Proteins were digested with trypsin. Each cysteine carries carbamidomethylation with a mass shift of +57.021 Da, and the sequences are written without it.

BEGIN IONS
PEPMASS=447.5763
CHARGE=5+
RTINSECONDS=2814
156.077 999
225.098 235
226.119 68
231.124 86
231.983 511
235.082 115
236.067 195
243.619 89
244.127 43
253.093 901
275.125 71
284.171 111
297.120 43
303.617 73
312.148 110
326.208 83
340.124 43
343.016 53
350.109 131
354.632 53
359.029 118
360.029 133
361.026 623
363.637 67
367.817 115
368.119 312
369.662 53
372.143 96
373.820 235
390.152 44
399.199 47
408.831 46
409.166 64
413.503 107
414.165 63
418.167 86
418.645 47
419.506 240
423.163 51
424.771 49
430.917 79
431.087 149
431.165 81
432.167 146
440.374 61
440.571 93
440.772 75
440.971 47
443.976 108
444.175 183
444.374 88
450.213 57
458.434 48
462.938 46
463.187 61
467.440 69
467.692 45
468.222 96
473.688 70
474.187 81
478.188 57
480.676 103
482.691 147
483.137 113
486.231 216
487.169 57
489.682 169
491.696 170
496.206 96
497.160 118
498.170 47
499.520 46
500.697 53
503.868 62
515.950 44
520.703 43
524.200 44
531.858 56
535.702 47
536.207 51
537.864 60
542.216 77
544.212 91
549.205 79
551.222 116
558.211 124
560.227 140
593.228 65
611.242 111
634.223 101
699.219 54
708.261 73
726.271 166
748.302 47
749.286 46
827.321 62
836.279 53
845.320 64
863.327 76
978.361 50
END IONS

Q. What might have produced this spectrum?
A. DHDDKDHDHHDEDHSDKH [99%]

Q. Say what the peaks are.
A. y1 at 156.077; a2 at 225.098; b2-H2O at 235.082; y4++ at 243.619; internal DK at 244.127; b2 at 253.093; internal HH at 275.125; y2 at 284.171; b5-H2O++ at 297.120; y5++ at 312.148; a3 at 340.124; b3-H2O at 350.109; b6-H2O++ at 354.632; b6++ at 363.637; b3 at 368.119; y6++ at 369.662; y9+++ at 373.820; internal HDH at 390.152; y3 at 399.199; b10+++ at 418.167; y10+++ at 419.506; b7-H2O++ at 423.163; b7++ at 432.167; parent-H2O^5 at 443.976; parent-NH3^5 at 444.175; parent-NH3^5 isotope at 444.374; y4-H2O at 468.222; internal DDKD at 474.187; b8-H2O++ at 480.676; y8-H2O++ at 482.691; y4 at 486.231; b8++ at 489.682; y8++ at 491.696; internal HDED at 497.160; b12+++ at 499.520; b13+++ at 537.864; b9-H2O++ at 549.205; y9-H2O++ at 551.222; b9++ at 558.211; y9++ at 560.227; b5-H2O at 593.228; b5 at 611.242; b6-H2O at 708.261; b6 at 726.271; b7-H2O at 845.320; b7 at 863.327; b8 at 978.361

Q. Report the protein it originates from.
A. Zinc ABC transporter substrate-binding protein (BB468_07575, A0AB36S1Z1, Helicobacter pylori), residues 139 to 156 (not unique: other genes encoding it, 11).

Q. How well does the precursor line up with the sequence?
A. Using the theoretical m/z of 447.5761, one obtains an error of +0.4 ppm.

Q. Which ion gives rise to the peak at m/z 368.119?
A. m/z 368.119 represents b3, namely the first 3 residues (DHD), charge 1+.